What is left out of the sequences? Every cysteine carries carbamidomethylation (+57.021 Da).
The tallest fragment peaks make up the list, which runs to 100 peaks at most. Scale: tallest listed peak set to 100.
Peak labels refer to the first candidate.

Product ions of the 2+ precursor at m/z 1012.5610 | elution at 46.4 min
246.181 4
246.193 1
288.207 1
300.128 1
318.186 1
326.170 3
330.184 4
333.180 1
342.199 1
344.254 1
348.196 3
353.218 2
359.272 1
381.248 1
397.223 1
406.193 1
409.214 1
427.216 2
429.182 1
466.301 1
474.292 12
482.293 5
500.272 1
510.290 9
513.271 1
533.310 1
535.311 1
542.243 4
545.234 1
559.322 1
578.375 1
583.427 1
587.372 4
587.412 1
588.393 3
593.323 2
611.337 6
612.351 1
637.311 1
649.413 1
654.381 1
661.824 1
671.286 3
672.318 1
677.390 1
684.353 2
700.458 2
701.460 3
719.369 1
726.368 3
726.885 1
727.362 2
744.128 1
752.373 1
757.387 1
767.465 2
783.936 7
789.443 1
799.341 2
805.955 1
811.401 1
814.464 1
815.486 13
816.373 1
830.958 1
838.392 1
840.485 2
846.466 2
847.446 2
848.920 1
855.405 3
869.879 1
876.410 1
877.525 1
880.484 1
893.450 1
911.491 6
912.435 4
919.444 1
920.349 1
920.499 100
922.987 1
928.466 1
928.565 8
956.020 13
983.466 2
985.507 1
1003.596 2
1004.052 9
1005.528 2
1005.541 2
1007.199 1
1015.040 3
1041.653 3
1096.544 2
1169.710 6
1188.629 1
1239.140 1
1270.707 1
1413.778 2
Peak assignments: y2 +VK = 246.18 | y4 +DI = 474.29 | y5 +I = 587.37 | y6 +I = 700.46 | y7 +D = 815.49 | y8 +L = 928.57 | y9 +L = 1041.65 | y10 +Q = 1169.71 | y12 +DE = 1413.78 | y14^2 +LT = 814.46 | y16^2 +PD = 920.50 | y17^2 +A = 956.02 | b5 = 510.29 | b6 +T = 611.34 | b7 +D = 726.37 | b8 +E = 855.41 | b9 +Q = 983.47 | b10 +L = 1096.54 | y14-17^2 = 805.96 | y16-18^2 = 911.49 | b6-18 = 593.32 | a5 = 482.29 | precursor-17^2 = 1004.05 | int(PDL) = 326.17 | int(LLD) = 342.20 | int(PDLT) = 427.22 | int(PDLTD) = 542.24 | int(PDLTDE) = 671.29
Proposed sequence: IAPDLTDEQLLDIIDIVK
ID confidence: 99%
Modifications: none
Elemental formula: C91H154N20O31
Explained intensity: 67%
Backbone bonds with an ion: 14 of 17
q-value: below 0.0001
Protein match: Dihydroorotate dehydrogenase (quinone) (pyrD, A0AAC9CXP4)
Protein positions: 223-240

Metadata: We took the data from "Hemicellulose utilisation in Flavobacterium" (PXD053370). The material is from Flavobacterium sp. F52. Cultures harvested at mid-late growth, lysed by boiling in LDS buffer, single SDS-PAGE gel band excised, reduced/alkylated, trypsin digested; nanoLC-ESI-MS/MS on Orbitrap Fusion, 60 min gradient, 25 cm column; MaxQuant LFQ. Conditions of this sample: strain: DSM2064 (UW101); material: whole cells; medium: minimal A medium with glucose. Peptides were produced with trypsin as the protease. Measurements were performed with Orbitrap Fusion as the instrument.